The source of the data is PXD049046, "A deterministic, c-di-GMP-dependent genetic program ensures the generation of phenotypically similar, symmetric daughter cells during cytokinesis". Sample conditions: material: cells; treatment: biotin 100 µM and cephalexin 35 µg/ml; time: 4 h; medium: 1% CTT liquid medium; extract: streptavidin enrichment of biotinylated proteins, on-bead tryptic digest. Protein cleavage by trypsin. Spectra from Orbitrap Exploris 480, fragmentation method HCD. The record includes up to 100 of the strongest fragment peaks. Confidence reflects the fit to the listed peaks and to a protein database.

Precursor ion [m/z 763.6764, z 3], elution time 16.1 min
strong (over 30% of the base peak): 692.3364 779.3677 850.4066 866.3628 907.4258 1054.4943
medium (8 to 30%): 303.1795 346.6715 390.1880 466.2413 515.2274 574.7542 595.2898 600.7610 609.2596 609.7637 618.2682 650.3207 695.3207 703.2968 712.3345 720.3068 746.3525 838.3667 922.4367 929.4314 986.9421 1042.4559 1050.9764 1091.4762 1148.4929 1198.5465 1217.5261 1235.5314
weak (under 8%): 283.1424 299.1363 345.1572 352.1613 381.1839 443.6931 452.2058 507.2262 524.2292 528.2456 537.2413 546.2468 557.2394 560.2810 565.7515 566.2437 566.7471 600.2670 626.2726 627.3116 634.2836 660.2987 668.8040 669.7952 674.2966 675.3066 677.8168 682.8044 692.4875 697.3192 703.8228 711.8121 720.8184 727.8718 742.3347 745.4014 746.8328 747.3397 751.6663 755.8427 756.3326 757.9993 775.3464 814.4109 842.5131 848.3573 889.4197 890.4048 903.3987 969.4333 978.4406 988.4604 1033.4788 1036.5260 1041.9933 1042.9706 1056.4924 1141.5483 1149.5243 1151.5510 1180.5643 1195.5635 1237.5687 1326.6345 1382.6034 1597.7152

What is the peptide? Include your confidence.
STQDDRYPQGSFGASPEYGAR
Reliability: very strong

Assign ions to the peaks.
283.14	int PQG
299.14	b_3-H2O
303.18	y_3
346.67	y_6^2
381.18	y_7-H2O^2
390.19	y_7^2
466.24	y_4
537.24	b_9-H2O^2
546.25	b_9^2
565.75	b_10-H2O^2
566.24	b_10-NH3^2
566.75	b_10-NH3^2+i
574.75	b_10^2
595.29	y_5
609.26	b_11-H2O^2
609.76	b_11-NH3^2
618.27	b_11^2
675.31	y_6-NH3
682.80	b_12-H2O^2
692.34	y_6
703.30	b_6
703.82	y_14-NH3^2
712.33	y_14^2
720.31	b_13^2
746.83	b_14-H2O^2
747.34	b_14-H2O^2+i
755.84	b_14^2
758.00	precursor-NH3^3
779.37	y_7
838.37	a_7
848.36	b_7-H2O
850.41	y_8
866.36	b_7
889.42	y_9-H2O
890.40	y_9-NH3
903.40	b_17-H2O^2
907.43	y_9
929.43	y_17^2
978.44	y_18-NH3^2
986.94	y_18^2
1042.46	y_19-NH3^2
1050.98	y_19^2
1054.49	y_10
1091.48	b_9
1148.49	b_10
1198.55	y_12
1217.53	b_11-H2O
1235.53	b_11
1382.60	b_12

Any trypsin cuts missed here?
Missed after R6; count 1.

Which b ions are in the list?
b6, b7, b9, b10, b11, b12, b13 and b14.